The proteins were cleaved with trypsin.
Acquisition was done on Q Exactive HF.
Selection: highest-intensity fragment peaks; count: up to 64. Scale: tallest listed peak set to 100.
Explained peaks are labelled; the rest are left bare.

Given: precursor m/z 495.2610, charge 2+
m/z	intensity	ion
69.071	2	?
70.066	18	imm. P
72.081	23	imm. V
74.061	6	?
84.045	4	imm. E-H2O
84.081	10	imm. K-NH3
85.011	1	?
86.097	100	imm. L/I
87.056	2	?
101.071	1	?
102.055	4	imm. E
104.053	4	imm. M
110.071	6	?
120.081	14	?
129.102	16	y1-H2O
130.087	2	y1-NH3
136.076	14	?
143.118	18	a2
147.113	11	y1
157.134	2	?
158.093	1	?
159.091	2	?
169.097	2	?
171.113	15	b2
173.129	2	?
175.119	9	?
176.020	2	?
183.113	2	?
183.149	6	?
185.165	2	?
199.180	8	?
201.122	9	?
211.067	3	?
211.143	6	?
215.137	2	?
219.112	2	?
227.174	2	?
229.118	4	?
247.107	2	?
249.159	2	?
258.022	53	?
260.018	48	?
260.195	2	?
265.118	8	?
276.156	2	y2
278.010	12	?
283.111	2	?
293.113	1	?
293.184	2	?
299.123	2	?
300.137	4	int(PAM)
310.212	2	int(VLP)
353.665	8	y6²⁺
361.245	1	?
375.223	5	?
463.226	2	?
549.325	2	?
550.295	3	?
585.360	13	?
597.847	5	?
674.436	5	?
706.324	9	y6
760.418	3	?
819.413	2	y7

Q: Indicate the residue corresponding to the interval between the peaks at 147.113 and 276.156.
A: A difference of 129.043 is observed; it matches glutamate (E), residue mass 129.043.

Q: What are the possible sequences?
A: AVLPAMMEK (good, 95%)

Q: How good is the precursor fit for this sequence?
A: The error is -1.1 ppm, given a calculated m/z of 495.2616.

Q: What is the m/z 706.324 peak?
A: You are looking at y6 at m/z 706.324, which corresponds to the last 6 residues (PAMMEK), charge 1+.

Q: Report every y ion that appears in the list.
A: y1, y2, y6 and y7.

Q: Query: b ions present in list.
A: b2.